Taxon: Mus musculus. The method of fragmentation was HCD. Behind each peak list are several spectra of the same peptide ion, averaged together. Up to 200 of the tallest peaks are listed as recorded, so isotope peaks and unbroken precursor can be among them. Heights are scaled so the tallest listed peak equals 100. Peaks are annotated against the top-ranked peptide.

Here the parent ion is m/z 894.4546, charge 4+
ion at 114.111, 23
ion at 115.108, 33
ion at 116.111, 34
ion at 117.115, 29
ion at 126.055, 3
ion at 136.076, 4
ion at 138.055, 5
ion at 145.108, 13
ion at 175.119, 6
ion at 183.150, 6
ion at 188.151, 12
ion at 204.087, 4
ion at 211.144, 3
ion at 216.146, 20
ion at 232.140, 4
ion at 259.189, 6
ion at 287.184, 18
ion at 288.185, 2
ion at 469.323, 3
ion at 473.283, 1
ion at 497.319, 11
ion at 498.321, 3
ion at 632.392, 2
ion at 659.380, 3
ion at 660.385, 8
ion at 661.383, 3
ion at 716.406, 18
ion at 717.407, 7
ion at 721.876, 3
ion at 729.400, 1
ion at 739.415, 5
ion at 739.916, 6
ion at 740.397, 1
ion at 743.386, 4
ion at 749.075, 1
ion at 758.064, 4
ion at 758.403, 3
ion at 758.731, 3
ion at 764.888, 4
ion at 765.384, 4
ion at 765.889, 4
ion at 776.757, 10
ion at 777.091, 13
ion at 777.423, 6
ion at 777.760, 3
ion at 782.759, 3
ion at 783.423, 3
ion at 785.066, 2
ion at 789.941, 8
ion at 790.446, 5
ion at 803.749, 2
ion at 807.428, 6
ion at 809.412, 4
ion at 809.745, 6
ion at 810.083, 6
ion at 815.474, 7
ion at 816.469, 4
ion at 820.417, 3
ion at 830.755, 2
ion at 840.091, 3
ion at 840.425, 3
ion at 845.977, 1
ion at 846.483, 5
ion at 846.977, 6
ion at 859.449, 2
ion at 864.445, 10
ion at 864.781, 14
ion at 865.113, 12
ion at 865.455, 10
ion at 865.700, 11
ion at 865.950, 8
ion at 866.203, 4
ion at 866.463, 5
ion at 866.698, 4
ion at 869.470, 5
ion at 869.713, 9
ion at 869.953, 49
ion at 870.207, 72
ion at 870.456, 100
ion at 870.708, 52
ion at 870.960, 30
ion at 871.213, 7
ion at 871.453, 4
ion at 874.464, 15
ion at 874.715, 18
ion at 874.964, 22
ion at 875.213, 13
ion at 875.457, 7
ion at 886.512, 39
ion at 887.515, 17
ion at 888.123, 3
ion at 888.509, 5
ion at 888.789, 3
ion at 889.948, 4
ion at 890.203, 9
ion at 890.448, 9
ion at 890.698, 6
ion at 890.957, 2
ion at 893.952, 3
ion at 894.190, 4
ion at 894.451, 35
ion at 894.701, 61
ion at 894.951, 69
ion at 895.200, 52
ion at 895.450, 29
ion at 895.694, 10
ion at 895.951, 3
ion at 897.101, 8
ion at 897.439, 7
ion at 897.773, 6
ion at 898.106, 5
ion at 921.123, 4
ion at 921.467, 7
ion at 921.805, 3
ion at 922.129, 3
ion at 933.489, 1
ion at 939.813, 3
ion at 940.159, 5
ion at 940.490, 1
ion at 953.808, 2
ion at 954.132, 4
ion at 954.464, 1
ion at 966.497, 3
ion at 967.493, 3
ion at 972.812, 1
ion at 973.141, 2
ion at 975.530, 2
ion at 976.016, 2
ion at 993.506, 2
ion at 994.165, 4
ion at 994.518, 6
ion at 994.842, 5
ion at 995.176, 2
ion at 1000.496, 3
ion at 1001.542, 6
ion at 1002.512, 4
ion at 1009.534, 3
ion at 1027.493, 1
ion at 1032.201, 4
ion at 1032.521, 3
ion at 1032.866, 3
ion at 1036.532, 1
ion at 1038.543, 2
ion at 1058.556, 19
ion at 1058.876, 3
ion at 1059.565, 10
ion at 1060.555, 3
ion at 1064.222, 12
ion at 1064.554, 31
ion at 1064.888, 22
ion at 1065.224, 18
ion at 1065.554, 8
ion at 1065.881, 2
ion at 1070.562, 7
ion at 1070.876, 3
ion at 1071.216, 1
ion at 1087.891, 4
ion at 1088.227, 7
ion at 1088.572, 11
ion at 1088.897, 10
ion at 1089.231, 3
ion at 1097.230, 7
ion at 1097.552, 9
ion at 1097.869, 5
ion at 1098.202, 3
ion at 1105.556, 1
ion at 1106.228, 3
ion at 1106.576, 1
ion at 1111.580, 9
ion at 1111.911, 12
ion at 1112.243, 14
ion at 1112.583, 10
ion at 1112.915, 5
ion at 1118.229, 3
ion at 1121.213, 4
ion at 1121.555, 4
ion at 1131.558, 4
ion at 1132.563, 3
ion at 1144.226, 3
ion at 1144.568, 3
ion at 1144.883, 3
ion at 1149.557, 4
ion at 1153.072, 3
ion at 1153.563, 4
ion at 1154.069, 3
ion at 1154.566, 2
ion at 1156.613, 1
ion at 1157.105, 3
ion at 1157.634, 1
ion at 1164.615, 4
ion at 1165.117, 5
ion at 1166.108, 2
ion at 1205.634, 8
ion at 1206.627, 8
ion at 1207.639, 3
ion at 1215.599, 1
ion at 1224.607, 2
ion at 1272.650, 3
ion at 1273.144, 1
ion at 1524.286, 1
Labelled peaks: 175.12 -> y1+ +R, 232.14 -> y2+ +G, 473.28 -> y4+ +QL, 659.38 -> y6+ +SV, 716.41 -> y7+ +G, 815.47 -> y8+ +V, 886.51 -> y9+ +A, 1001.54 -> y10+ +D, 1058.56 -> y11+ +G, 1205.63 -> y12+ +F, 739.42 -> y13++ +K[+144.1021], 789.94 -> y14++ +T, 846.48 -> y15++ +L, 809.41 -> y21+++, 216.15 -> b1+ +[+144.1021]-A, 287.18 -> b2+ +A, 497.32 -> b4+ +PL, 660.39 -> b5+ +Y, 820.42 -> b6+ +C[+57.0215], 933.49 -> b7+ +L, 897.10 -> b21+++, 953.81 -> b23+++ +AV, 972.81 -> b24+++ +G, 1009.53 -> y18-H3PO4++, 1002.51 -> b8-H2O+, 1131.56 -> b9-H2O+, 764.89 -> b13-H3PO4++, 1000.50 -> b17-H3PO4++, 188.15 -> a1+, 259.19 -> a2+, 469.32 -> a4+, 632.39 -> a5+, 869.95 -> p-H3PO4++++, 889.95 -> p-H2O++++, 890.20 -> p-NH3++++, 894.45 -> p++++, 183.15 -> int. PL-CO, 211.14 -> int. PL, 136.08 -> imm(Y), 145.11 -> whole tag, 114.11 -> reporter ion, 115.11 -> reporter ion, 116.11 -> reporter ion, 117.12 -> reporter ion, 288.19 -> b2+ 13C, 498.32 -> b4+ 13C, 661.38 -> b5+ 13C, 717.41 -> y7+ 13C, 739.92 -> y13++ 13C, 765.38 -> b13-H3PO4++ 13C, 765.89 -> b13-H3PO4++ 13C2, 790.45 -> y14++ 13C, 809.75 -> y21+++ 13C, 810.08 -> y21+++ 13C2, 816.47 -> y8+ 13C, 846.98 -> y15++ 13C, 870.21 -> p-H3PO4++++ 13C, 870.46 -> p-H3PO4++++ 13C2, 870.71 -> p-H3PO4++++ 13C3, 887.52 -> y9+ 13C, 888.51 -> y9+ 13C2, 890.45 -> p-NH3++++ 13C, 890.70 -> p-NH3++++ 13C2, 890.96 -> p-NH3++++ 13C3, 894.70 -> p++++ 13C, 894.95 -> p++++ 13C2, 895.20 -> p++++ 13C3, 897.44 -> b21+++ 13C, 897.77 -> b21+++ 13C2, 898.11 -> b21+++ 13C3, 954.13 -> b23+++ 13C, 954.46 -> b23+++ 13C2, 973.14 -> b24+++ 13C, 1059.57 -> y11+ 13C, 1060.56 -> y11+ 13C2, 1132.56 -> b9-H2O+ 13C, 1206.63 -> y12+ 13C, 1207.64 -> y12+ 13C2
Rank 1: [+144.1021]-AAPLYC[+57.0215]LSEPRGS[+79.9663]QELTK[+144.1021]FGDAVGSVQLGR (confidence 80%); alternatively [+144.1021]-AAPLYC[+57.0215]LS[+79.9663]EPRGSQELTK[+144.1021]FGDAVGSVQLGR (confidence 15%)
The peaks do not settle the modification site.
Source protein: Junctional cadherin 5-associated protein (Jcad, Q5DTX6)
Protein positions: 968-997
Organism: Mus musculus